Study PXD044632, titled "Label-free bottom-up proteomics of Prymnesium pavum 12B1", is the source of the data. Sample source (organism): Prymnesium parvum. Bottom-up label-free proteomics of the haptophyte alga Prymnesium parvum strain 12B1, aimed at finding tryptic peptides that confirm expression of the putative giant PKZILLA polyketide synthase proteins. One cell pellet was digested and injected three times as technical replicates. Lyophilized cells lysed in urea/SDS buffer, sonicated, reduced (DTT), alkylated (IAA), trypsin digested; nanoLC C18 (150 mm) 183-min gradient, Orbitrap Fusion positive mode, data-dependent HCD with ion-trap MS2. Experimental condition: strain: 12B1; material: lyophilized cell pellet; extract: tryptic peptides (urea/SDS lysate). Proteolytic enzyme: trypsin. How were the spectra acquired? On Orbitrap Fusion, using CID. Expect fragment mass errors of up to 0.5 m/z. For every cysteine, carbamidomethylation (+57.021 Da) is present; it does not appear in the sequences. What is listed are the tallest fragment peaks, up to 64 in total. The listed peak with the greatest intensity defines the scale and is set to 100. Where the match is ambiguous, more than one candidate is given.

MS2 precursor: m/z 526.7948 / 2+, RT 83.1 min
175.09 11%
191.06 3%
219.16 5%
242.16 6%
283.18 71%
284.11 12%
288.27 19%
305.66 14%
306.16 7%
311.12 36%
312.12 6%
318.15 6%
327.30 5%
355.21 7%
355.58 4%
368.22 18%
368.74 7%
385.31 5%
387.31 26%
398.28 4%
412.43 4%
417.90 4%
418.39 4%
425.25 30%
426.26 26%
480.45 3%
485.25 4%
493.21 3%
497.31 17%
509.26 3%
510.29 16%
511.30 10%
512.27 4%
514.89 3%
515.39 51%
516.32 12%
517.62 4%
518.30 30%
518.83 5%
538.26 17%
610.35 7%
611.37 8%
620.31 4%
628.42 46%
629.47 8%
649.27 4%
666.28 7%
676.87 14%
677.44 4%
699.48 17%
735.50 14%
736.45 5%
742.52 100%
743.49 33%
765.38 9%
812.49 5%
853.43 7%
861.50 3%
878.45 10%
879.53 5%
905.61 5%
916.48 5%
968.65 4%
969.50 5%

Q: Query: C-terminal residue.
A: The residue is arginine (R).

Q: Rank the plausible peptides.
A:
1. FYNIQVLR 99%

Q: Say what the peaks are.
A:
  175.09 y1
  283.18 a2
  288.27 y2
  311.12 b2
  387.31 y3
  425.25 b3
  497.31 y4-H2O
  510.29 a4
  515.39 y4
  516.32 y4 13C
  538.26 b4
  611.37 y5-NH3
  628.42 y5
  629.47 y5 13C
  649.27 b5-NH3
  666.28 b5
  742.52 y6
  743.49 y6 13C
  765.38 b6
  861.50 b7-NH3
  878.45 b7
  879.53 b7 13C
  905.61 y7